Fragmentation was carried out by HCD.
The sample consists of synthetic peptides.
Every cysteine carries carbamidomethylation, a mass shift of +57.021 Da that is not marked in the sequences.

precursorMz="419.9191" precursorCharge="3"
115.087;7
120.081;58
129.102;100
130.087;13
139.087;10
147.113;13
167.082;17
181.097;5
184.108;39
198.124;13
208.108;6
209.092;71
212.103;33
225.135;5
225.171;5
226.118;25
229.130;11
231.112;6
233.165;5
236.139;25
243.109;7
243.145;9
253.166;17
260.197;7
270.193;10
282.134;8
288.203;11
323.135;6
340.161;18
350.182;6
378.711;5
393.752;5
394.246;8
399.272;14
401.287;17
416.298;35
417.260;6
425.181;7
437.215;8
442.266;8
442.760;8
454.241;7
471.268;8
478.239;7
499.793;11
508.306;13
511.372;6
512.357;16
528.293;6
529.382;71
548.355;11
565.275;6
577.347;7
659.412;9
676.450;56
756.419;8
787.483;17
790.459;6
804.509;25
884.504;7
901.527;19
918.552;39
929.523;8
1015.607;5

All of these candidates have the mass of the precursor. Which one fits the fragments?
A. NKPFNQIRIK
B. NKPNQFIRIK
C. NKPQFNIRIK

(B)

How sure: 99%
Labelled peaks: 120.081 (imm(F)), 129.102 (y1-H2O), 130.087 (y1-NH3), 147.113 (y1), 184.108 (int. PN-CO), 212.103 (int. PN), 225.135 (b2-H2O), 226.118 (b2-NH3), 243.109 (int. NQ), 243.145 (b2), 260.197 (y2), 270.193 (int. IR), 340.161 (int. PNQ), 394.246 (y6-NH3^2+), 399.272 (y3-NH3), 416.298 (y3), 417.260 (int. FIR), 437.215 (b4-NH3), 454.241 (b4), 499.793 (y8-NH3^2+), 508.306 (y8^2+), 511.372 (y4-H2O), 512.357 (y4-NH3), 529.382 (y4), 565.275 (b5-NH3), 676.450 (y5), 756.419 (int. PNQFIR), 787.483 (y6-NH3), 804.509 (y6), 901.527 (y7-NH3), 918.552 (y7), 1015.607 (y8)